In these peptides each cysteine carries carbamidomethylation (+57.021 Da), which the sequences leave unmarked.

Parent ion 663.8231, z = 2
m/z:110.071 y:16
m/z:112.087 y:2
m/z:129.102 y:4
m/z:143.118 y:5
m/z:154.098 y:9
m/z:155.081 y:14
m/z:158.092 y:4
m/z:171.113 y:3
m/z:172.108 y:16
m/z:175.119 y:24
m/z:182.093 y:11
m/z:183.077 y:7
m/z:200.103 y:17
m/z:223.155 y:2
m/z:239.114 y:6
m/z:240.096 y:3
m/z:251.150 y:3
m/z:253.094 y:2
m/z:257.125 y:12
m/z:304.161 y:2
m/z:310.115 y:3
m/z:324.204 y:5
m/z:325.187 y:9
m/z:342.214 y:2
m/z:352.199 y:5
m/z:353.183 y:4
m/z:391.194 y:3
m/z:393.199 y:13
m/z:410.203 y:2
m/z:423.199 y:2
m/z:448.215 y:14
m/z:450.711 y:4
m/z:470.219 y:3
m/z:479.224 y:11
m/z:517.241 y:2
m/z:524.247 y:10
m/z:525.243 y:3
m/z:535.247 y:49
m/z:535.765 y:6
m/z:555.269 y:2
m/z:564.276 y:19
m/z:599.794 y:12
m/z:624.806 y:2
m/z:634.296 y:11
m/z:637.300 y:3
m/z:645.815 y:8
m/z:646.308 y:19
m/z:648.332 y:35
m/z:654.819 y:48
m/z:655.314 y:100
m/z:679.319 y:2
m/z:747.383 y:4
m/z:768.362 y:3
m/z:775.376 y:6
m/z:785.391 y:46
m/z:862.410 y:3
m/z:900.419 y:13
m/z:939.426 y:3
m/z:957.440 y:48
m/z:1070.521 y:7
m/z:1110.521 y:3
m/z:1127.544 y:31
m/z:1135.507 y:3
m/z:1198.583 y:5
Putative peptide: QAGLGN[+0.9840]HLSGSER
Est. probability: 99%
Calculated mass: 1325.6324 Da
Intensity explained: 88%
Cleavages seen: 12 of 12
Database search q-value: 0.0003
Protein match: Transforming growth factor-beta-induced protein ig-h3 (TGFBI, Q15582)
Location: 397-409
Residues the ladder does not order: none
Fragment matches:
- y1, 175.119
- y2, 304.161
- y3, 391.194
- y4, 448.215
- y5, 535.247
- y6, 648.332
- y7, 785.391
- y7^2+, 393.199
- y8, 900.419
- y8^2+, 450.711
- y9, 957.440
- y9^2+, 479.224
- y10, 1070.521
- y10^2+, 535.765
- y11, 1127.544
- y11^2+, 564.276
- y12, 1198.583
- y12^2+, 599.794
- b2, 200.103
- b3, 257.125
- b7, 679.319
- y1-NH3, 158.092
- y5-H2O, 517.241
- y7-NH3, 768.362
- y9-H2O, 939.426
- y9-H2O^2+, 470.219
- y11-NH3, 1110.521
- y11-H2O^2+, 555.269
- b2-H2O, 182.093
- b2-NH3, 183.077
- b3-H2O, 239.114
- b3-NH3, 240.096
- b4-H2O, 352.199
- b4-NH3, 353.183
- b5-NH3, 410.203
- b6-H2O, 524.247
- b8-NH3, 775.376
- b9-NH3, 862.410
- b12-NH3, 1135.507
- a2, 172.108
- precursor-H2O^2+, 654.819
- precursor-NH3^2+, 655.314
- int(GL-CO), 143.118
- int(GL), 171.113
- int(HL-CO), 223.155
- int(HL), 251.150
- int(N[+0.9840]H), 253.094
- int(GN[+0.9840]H), 310.115
- int(LGN[+0.9840]H), 423.199
- imm H, 110.071
- imm R-NH3, 112.087

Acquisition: Organism: Homo sapiens. Sample details: material: integrin adhesion complexes from keratinocytes; time: 72 h culture; extract: DTBP-crosslinked integrin adhesion complex isolation, in-gel trypsin digestion. The proteins had been digested by trypsin. Acquisition was done on Q Exactive HF.